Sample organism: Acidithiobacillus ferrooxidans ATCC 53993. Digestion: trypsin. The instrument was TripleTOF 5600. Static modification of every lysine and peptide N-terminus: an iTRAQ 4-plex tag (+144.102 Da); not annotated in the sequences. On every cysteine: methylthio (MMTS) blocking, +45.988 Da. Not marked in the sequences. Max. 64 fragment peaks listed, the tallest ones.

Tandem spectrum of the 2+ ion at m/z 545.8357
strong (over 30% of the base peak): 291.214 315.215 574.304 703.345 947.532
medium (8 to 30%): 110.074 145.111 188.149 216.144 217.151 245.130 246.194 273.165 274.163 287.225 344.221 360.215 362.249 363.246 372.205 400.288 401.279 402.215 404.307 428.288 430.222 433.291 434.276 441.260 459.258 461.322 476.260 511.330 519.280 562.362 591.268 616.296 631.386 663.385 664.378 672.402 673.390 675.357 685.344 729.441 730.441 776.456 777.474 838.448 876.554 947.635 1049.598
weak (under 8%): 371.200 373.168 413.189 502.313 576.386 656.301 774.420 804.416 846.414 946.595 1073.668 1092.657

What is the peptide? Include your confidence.
AVLTEAAK (0.99)

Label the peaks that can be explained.
291.214 y1; 315.215 b2; 362.249 y2; 433.291 y3; 663.385 y5; 216.144 b1; 188.149 a1; 287.225 a2; 776.456 y6; 511.330 b4-H2O; 729.441 b6

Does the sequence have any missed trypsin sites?
It has none.

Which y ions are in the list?
y1, y2, y3, y5 and y6.

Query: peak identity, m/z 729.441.
What appears at m/z 729.441 is b6, namely the first 6 residues (AVLTEA), charge 1+.

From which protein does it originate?
Ribulose bisphosphate carboxylase large chain 2 (cbbL2, P0C917), residues 436 to 443 (shared; other genes: 1).